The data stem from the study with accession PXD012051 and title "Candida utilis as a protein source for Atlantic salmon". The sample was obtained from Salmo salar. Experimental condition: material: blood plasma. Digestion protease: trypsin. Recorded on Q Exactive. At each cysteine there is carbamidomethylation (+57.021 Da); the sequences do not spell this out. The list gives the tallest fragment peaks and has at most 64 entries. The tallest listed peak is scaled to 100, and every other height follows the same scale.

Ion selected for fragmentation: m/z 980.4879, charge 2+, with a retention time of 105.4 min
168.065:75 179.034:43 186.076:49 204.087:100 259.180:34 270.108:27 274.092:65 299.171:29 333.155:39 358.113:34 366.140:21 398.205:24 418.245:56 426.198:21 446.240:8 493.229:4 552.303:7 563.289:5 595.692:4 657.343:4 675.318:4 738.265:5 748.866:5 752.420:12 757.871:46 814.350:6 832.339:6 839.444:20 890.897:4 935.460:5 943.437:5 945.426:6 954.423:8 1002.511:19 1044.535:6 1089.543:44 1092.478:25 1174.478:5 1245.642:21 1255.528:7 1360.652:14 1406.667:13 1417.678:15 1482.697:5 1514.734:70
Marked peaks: 552.303 [y4] | 752.420 [y6 +SI] | 839.444 [y7 +S] | 1002.511 [y8 +Y] | 1089.543 [y9 +S] | 1245.642 [y11 +GV] | 1360.652 [y12 +D] | 1417.678 [y13 +G] | 1514.734 [y14 +P] | 757.871 [y14++] | 333.155 [b4] | 446.240 [b5 +L] | 748.866 [y14-H2O++] | 418.245 [a5] | 270.108 [internal-PGD] | 426.198 [internal-PGDGV] | 493.229 [internal-SIEY]
Match: AFGGLPGDGVSYSSIEYLK (confidence 99%)
Modified residues: none | Chemical formula: C90H134N20O29 | Calculated mass: 1958.9626 Da | Mass error: -0.7 ppm | Share of listed intensity explained: 42% | Bonds covered: 10 of 18 | Species: Salmo salar | Neutral mass: 1958.961 Da | Specificity: one end was not made by the enzyme